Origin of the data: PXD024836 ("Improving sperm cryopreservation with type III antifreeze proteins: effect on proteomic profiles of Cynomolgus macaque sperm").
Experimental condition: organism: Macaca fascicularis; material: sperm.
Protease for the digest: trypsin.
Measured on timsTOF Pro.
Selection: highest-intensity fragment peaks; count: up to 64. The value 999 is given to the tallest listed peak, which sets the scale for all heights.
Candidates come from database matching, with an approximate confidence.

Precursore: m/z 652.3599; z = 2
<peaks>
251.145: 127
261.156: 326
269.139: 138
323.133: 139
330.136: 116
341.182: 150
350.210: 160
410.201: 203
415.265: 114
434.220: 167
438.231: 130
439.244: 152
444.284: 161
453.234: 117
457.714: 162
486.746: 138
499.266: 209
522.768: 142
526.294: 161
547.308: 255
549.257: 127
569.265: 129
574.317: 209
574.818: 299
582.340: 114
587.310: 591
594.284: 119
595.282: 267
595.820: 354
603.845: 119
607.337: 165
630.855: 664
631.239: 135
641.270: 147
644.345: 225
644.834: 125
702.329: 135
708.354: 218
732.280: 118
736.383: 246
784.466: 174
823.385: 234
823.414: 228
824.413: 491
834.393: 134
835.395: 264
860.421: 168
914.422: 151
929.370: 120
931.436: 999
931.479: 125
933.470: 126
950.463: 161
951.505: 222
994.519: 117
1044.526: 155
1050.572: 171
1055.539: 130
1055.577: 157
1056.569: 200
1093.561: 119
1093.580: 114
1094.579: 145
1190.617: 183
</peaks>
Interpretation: LPVK(+43.01)SEYPSIK
Match probability: 0.35
Could also be: something else [0.65]
Observed mass: 1302.705 Da
Matched peaks: [(444.284, "y4"), (522.768, "b9++"), (587.310, "y10-NH3++"), (595.820, "y10++"), (607.337, "y5"), (736.383, "y6"), (823.414, "y7"), (994.519, "y8"), (1044.526, "b9"), (1093.580, "y9"), (1094.579, "y9 isotope")]